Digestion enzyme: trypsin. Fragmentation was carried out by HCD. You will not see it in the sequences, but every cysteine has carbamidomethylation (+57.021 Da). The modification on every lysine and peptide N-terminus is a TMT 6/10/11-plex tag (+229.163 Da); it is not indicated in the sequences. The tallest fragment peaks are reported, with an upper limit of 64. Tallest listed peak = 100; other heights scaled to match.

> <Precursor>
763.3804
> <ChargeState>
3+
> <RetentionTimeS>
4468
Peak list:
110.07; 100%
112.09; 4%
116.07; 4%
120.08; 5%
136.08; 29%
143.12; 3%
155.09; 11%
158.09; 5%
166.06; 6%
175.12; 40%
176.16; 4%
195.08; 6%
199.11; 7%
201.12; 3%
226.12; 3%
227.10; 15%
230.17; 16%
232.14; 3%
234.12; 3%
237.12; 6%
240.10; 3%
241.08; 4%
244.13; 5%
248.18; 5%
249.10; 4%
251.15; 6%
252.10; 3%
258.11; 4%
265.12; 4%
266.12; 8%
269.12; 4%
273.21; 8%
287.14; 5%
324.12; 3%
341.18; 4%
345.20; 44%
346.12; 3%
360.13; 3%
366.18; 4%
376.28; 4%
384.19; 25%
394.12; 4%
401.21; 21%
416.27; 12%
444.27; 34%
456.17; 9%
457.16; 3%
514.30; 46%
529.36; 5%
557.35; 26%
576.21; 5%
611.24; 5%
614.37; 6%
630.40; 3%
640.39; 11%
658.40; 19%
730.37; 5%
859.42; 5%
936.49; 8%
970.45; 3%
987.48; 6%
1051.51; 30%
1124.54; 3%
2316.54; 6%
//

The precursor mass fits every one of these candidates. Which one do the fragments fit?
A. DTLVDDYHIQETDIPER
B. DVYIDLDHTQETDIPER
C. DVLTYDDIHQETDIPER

Option C.

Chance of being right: 0.99
Labelled peaks: y1 (175.12) | y3 (401.21) | y4 (514.30) | y6 (730.37) | y7 (859.42) | y8 (987.48) | y9 (1124.54) | b1 (345.20) | b2 (444.27) | b3 (557.35) | b4 (658.40) | b6 (936.49) | b7 (1051.51) | y1-NH3 (158.09) | y2-NH3 (287.14) | y3-NH3 (384.19) | y8-NH3 (970.45) | b4-H2O (640.39) | a2 (416.27) | a3 (529.36) | a4 (630.40) | int PE-CO (199.11) | int PE (227.10) | int TY-CO (237.12) | int QE-H2O (240.10) | int IH (251.15) | int QE (258.11) | int TY (265.12) | int HQ (266.12) | int ETD (346.12) | int DIH (366.18) | int YDD (394.12) | imm(H) (110.07) | imm(R-NH3) (112.09) | imm(Y) (136.08) | intact tag (230.17)